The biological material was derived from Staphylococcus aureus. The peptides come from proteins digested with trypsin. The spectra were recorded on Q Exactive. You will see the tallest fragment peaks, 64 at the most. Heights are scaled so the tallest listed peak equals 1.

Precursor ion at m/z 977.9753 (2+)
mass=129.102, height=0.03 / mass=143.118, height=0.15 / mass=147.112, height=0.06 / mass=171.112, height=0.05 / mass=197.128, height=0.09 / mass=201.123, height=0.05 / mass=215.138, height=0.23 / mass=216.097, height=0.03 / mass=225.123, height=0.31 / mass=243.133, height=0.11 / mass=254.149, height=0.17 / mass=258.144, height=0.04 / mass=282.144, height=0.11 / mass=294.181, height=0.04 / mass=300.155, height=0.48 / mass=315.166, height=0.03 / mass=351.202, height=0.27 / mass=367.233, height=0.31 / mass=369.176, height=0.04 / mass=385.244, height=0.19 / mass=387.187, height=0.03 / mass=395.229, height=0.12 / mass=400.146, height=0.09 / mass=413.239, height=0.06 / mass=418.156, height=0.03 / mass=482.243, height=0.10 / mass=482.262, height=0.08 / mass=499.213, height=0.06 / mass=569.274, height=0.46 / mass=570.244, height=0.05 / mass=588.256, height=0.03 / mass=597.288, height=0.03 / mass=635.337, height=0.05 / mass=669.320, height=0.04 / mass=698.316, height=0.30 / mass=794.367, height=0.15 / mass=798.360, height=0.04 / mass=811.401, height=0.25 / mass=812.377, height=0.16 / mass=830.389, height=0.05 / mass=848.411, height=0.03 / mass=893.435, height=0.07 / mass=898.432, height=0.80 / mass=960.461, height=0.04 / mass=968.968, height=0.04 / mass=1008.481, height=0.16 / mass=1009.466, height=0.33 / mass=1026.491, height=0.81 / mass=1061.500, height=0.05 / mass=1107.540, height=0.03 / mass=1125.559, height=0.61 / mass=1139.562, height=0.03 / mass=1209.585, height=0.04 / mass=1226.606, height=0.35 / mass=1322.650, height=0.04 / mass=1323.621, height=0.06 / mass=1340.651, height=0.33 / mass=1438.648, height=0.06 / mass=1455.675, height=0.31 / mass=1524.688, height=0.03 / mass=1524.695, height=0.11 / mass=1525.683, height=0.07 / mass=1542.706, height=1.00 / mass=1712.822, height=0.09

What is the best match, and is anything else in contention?
1) ELGISDNTVQSLESMGFK	very high, 99%

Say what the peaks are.
y14 = 1542.71, y9 = 1026.49, y8 = 898.43, y10 = 1125.56, b3 = 300.16, y5 = 569.27, y11 = 1226.61, y12 = 1340.65, y9-NH3 = 1009.47, y13 = 1455.68, b2-H2O = 225.12, y6 = 698.32, y3 = 351.20, y7 = 811.40, a2 = 215.14, a4 = 385.24, y9-H2O = 1008.48, b8-H2O = 812.38, y7-NH3 = 794.37, int. LG-CO = 143.12, b4-H2O = 395.23, b3-H2O = 282.14, y14-H2O = 1524.70, b2 = 243.13, y4 = 482.24, y16 = 1712.82, b5-H2O = 482.26, y14-NH3 = 1525.68, y12-NH3 = 1323.62, b4 = 413.24, y1 = 147.11, y13-NH3 = 1438.65, b8 = 830.39, int. LG = 171.11, int. IS = 201.12, p-H2O++ = 968.97, y2 = 294.18, y11-NH3 = 1209.59, y12-H2O = 1322.65, int. GIS = 258.14, int. SDNT = 418.16, y1-H2O = 129.10, b6-H2O = 597.29, y10-H2O = 1107.54, int. NT = 216.10, int. NTV = 315.17

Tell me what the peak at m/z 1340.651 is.
m/z 1340.651 is assigned as y12, that is, the last 12 residues (NTVQSLESMGFK), charge 1+.

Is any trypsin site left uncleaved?
Count: 0.